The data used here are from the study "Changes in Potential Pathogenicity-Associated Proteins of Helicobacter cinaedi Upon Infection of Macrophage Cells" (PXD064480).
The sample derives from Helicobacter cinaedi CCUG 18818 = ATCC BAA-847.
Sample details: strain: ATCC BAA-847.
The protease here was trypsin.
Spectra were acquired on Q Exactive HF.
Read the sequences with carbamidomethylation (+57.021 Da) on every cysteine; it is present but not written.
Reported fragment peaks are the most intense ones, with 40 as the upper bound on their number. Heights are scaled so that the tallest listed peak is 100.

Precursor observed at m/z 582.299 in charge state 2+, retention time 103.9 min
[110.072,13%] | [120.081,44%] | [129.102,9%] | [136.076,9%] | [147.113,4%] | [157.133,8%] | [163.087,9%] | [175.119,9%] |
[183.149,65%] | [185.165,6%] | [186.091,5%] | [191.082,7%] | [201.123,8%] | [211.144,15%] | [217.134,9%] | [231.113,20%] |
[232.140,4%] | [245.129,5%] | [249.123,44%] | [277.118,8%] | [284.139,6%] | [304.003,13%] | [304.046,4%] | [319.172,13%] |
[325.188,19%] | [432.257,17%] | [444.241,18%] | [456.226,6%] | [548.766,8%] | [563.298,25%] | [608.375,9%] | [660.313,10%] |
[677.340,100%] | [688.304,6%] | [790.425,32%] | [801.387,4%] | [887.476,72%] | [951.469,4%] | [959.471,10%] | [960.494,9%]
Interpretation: EFPINMLSGR
Match probability: 0.99
Other possibilities: -
PTMs: none
Formula: C51H82N14O15S
Monoisotopic mass: 1162.5805 Da
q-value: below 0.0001
Measured neutral mass: 1162.583 Da
Fragment ions: immonium F 120.081; y1 175.119; int. PI-CO 183.149; int. LS 201.123; int. PI 211.144; int. FP-CO 217.134; y2 232.140; int. FP 245.129; a2 249.123; b2 277.118; y3 319.172; int. PIN 325.188; y4 432.257; y8 2+ 444.241; int. PINM 456.226; y5 563.298; y6-NH3 660.313; y6 677.340; y7 790.425; y8 887.476